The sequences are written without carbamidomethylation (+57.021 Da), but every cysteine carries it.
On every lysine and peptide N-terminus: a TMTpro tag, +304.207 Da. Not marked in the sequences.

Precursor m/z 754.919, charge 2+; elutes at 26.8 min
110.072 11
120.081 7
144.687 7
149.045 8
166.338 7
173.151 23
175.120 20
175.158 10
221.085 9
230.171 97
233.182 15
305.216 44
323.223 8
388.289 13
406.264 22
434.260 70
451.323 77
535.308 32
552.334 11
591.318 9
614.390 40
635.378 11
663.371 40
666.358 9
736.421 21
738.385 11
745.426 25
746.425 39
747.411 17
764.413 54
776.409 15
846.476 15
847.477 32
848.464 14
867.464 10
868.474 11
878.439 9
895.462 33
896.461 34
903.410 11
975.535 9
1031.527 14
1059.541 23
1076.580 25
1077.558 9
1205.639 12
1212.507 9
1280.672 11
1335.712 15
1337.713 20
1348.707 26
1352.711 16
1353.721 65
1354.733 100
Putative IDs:
1) ETQTMYK [0.99]
Elemental formula: C54[13C]14H111N11[15N]4O20S; Matched intensity: 42%; Backbone bonds with an ion: 6 of 6; Protein's organism: Mus musculus
Identified fragments: 305.216 is intact tag, 406.264 is a1, 434.260 is b1, 451.323 is y1, 535.308 is b2, 614.390 is y2, 635.378 is a3, 663.371 is b3, 736.421 is a4, 745.426 is y3, 764.413 is b4, 846.476 is y4, 867.464 is a5, 868.474 is a5 iso1, 878.439 is b5-NH3, 895.462 is b5, 896.461 is b5 iso1

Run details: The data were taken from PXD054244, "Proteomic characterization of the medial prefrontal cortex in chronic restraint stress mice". Source species: Mus musculus. Recorded for this sample: material: medial prefrontal cortex. Enzyme: trypsin. Spectra from Orbitrap Fusion Lumos.